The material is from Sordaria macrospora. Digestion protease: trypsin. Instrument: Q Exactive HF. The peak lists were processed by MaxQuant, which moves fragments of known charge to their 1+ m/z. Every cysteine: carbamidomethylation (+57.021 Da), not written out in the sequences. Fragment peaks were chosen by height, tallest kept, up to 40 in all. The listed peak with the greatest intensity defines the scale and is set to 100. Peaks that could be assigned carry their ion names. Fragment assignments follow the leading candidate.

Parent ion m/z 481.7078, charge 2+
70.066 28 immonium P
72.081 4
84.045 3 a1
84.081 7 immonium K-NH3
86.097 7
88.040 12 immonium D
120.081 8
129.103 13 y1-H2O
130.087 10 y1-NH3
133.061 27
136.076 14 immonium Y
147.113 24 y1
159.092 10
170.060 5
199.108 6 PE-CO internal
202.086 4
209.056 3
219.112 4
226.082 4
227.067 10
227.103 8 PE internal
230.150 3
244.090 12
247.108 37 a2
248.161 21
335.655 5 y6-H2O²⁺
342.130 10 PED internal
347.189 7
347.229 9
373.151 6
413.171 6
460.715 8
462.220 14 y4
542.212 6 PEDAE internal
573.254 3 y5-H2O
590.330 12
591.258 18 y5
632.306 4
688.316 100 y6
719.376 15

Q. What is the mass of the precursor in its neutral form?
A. Applying (m/z − 1.00728) × 2 yields 961.401 Da.

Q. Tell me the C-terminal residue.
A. Lysine, written K.

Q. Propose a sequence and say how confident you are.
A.
- (pyro)-QYPEDAEK 99%

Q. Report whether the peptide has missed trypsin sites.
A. None.